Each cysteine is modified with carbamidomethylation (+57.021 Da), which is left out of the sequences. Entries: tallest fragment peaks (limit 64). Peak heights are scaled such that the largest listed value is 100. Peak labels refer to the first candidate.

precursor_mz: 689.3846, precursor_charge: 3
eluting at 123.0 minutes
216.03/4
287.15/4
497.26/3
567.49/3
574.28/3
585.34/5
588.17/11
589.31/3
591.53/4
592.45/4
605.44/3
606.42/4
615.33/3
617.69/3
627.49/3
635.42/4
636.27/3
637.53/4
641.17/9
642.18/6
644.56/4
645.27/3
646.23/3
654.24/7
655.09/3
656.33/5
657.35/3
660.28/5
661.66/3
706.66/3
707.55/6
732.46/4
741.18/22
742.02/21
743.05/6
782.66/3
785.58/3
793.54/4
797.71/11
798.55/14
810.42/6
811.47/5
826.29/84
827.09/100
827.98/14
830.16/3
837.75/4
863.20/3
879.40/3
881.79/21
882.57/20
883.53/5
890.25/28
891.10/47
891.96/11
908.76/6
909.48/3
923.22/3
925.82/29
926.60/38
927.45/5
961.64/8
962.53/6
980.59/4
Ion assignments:
  810.42 y7
  980.59 y9
  826.29 y16++
  925.82 y18++
  961.64 y19++
  216.03 b3
  287.15 b4
  585.34 b7
  656.33 b8
  881.79 y17-H2O++
  588.17 y17-H2O+++
Candidate: SGAAQGLAEVMAGLGVEK[+4.0251]LEK[+4.0251] [99%]
Elemental formula: C88H144[2H]8N24O30S
Share of listed intensity explained: 27%
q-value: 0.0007

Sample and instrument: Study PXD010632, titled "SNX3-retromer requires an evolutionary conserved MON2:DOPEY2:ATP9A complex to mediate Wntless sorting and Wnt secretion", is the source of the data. The sample analysed here came from Homo sapiens. Conditions of this sample: strain: RPE-1; material: cell lysate; extract: GFP nanotrap immunoprecipitation; silac channels: GFP (light), GFP-SNX3 (medium), GFP-SNX12 (heavy). Protease for the digest: trypsin. Instrument and fragmentation method: LTQ Orbitrap Velos, CID. Fragments were measured at unit resolution, so match them within 0.5 m/z.